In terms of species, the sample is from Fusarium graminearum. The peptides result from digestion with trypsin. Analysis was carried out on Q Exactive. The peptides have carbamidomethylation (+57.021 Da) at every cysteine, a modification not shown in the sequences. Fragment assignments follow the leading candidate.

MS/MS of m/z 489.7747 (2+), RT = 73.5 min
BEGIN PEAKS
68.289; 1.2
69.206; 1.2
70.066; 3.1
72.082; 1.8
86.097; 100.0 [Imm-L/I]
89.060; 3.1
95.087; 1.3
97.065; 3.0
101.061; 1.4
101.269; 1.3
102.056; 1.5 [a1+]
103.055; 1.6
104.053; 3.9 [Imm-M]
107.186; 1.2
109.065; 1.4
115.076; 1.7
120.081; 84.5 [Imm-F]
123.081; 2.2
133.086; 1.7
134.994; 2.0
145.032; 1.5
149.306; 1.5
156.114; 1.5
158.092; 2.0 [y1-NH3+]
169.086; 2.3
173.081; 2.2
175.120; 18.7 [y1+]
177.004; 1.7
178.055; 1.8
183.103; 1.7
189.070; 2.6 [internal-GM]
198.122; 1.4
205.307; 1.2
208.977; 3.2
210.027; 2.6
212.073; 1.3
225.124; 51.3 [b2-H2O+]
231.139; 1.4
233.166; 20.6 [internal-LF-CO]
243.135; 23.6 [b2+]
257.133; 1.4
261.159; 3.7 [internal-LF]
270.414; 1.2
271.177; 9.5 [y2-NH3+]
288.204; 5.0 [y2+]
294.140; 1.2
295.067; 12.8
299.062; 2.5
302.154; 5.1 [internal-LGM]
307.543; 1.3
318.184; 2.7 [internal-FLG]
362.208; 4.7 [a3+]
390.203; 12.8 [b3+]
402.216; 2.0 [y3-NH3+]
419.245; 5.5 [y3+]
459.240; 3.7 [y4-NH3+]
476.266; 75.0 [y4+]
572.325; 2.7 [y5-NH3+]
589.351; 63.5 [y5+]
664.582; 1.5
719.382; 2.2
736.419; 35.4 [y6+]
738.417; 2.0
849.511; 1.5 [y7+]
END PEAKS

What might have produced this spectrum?
(ac)-SLFLGMIR [almost certain]

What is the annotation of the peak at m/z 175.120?
m/z 175.120 represents y1+, namely the last residue (R), charge 1+.

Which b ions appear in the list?
b2 and b3.